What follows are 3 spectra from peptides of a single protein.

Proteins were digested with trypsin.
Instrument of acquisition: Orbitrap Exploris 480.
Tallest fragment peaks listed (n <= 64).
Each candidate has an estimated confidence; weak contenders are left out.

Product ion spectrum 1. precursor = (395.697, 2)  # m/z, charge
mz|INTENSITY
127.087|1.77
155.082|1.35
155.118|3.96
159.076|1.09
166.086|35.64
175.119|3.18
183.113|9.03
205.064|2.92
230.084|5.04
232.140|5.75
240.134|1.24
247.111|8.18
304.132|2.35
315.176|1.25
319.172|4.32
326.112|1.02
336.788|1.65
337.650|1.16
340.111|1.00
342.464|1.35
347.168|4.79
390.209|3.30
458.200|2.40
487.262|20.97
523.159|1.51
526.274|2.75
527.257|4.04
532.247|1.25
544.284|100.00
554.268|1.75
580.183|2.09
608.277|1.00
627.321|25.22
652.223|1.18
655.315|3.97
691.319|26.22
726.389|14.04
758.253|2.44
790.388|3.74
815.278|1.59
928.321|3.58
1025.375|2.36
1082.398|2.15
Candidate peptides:
1. VM(+15.99)GPAGSR (99%)
Identified fragments:
175.119	y1 +R
319.172	y3 +GS
390.209	y4 +A
487.262	y5 +P
544.284	y6 +G
691.319	y7 +M(+15.99)
247.111	b2 +VM(+15.99)
304.132	b3 +G
526.274	y6-H2O
527.257	y6-NH3
627.321	y7-CH4SO
337.650	y7-NH3++
183.113	b2-CH4SO
240.134	b3-CH4SO
790.388	prec
127.087	int GP-CO
155.082	int GP
205.064	int M(+15.99)G

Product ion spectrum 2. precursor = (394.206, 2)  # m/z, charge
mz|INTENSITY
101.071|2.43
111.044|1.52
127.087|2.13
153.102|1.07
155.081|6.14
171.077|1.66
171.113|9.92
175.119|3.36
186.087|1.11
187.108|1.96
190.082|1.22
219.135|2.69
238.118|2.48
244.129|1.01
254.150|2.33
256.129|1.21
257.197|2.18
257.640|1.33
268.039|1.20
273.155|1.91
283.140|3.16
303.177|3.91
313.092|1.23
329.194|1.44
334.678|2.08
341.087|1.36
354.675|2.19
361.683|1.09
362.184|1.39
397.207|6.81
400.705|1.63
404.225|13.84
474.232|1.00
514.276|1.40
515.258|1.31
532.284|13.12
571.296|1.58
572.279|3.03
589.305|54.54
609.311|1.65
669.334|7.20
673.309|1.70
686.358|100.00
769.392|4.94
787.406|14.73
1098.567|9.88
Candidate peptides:
1. TPGQTGAR (99%)
Identified fragments:
175.119	y1 +R
303.177	y3 +GA
404.225	y4 +T
532.284	y5 +Q
589.305	y6 +G
686.358	y7 +P
256.129	b3 +TPG
514.276	y5-H2O
515.258	y5-NH3
257.640	y5-H2O++
571.296	y6-H2O
572.279	y6-NH3
669.334	y7-NH3
334.678	y7-H2O++
238.118	b3-H2O
171.113	a2
787.406	prec
127.087	int PG-CO
155.081	int PG
186.087	int GQ
283.140	int PGQ
101.071	immonium Q

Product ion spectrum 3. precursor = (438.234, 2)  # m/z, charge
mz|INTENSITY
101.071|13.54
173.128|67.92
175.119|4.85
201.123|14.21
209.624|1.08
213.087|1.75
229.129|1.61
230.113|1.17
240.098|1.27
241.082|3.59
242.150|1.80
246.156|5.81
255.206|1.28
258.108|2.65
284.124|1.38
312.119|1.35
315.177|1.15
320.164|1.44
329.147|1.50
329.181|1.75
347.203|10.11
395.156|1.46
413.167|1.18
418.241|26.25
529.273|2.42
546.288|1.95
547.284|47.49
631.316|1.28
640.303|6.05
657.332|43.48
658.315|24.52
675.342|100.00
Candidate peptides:
1. SLQEATAR (99%)
Identified fragments:
175.119	y1 +R
246.156	y2 +A
347.203	y3 +T
418.241	y4 +A
209.624	y4++
547.284	y5 +E
675.342	y6 +Q
201.123	b2 +SL
329.181	b3 +Q
229.129	y2-NH3
529.273	y5-H2O
657.332	y6-H2O
658.315	y6-NH3
173.128	a2
230.113	int QE-CO
240.098	int QE-H2O
242.150	int LQ
258.108	int QE
329.147	int QEA
101.071	immonium Q

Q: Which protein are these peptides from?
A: Collagen type I alpha 2 chain (COL1A2, A0A8C6E6G6, Moschus moschiferus).

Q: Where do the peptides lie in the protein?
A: SLQEATAR (24-31), TPGQTGAR (207-214), VMGPAGSR (414-421).

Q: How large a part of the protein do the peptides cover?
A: Coverage by residue: 24 of 1364 (2%).